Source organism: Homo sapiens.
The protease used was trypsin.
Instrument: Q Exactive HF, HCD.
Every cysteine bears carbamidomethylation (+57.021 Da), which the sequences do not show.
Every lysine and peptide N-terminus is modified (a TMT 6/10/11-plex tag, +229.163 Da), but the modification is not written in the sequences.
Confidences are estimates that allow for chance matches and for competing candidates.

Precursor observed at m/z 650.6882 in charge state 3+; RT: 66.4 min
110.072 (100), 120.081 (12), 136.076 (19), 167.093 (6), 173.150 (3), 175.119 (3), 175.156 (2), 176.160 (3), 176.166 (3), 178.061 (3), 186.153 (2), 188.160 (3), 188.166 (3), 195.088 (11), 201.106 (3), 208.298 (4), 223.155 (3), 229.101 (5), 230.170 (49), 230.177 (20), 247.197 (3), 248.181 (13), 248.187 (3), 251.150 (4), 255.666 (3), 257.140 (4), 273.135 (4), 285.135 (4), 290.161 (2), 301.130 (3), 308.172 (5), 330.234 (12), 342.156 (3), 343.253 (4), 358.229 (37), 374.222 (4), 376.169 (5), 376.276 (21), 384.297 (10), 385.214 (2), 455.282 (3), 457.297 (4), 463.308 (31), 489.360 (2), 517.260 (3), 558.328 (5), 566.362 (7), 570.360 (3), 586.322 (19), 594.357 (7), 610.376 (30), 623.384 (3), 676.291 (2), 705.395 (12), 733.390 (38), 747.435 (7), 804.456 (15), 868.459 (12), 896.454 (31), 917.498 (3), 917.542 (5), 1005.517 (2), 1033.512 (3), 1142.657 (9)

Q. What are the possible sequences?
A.
#1 QPMFYHLGHFSK - very strong, 99%

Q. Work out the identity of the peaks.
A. y1 376.276; y2 463.308; y3 610.376; y4 747.435; y4^2 374.222; y5 804.456; y6 917.542; b1 358.229; b2 455.282; b3 586.322; b4 733.390; b5 896.454; b6 1033.512; b6^2 517.260; y2-H2O^2 223.155; a1 330.234; a3 558.328; a4 705.395; a5 868.459; a6 1005.517; int GH-CO 167.093; int GH 195.088; int PM-CO 201.106; int PM 229.101; int HL 251.150; int HF-CO 257.140; int YH-CO 273.135; int HF 285.135; int YH 301.130; int HLG 308.172; int GHF 342.156; int PMF 376.169; int PMFYH 676.291; immonium H 110.072; immonium F 120.081; immonium Y 136.076; tag ion 230.170